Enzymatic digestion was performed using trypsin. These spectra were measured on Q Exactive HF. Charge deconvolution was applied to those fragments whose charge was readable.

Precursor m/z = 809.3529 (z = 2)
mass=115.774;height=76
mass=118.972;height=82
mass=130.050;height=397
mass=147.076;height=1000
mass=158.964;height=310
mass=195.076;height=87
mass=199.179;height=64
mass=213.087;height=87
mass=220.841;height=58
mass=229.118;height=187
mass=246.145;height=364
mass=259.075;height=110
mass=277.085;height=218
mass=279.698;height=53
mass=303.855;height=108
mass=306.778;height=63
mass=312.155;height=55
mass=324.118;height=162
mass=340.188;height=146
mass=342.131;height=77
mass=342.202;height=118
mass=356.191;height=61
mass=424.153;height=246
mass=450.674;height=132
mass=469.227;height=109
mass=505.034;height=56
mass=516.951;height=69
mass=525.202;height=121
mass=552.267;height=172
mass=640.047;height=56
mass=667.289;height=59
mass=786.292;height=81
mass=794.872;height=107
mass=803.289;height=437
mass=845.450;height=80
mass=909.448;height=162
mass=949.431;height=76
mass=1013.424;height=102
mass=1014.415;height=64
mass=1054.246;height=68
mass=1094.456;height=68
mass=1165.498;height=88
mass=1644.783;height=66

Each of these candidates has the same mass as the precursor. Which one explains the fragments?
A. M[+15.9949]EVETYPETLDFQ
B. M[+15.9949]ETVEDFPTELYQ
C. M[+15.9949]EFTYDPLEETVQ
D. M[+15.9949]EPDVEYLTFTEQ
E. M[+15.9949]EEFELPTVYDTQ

C, peptide M[+15.9949]EFTYDPLEETVQ. Totals of matched b and y ions: 2 for A, 3 for B, 7 for C, 3 for D and 2 for E.

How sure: 0.99
Explained peaks:
  147.076 y_1+
  246.145 y_2+
  277.085 b_2+
  424.153 b_3+
  525.202 b_4+
  803.289 b_6+
  1013.424 b_8+
  130.050 y_1-NH3+
  229.118 y_2-NH3+
  213.087 b_2-CH4SO+
  259.075 b_2-H2O+
  949.431 b_8-CH4SO+
  340.188 internal-PLE
  469.227 internal-PLEE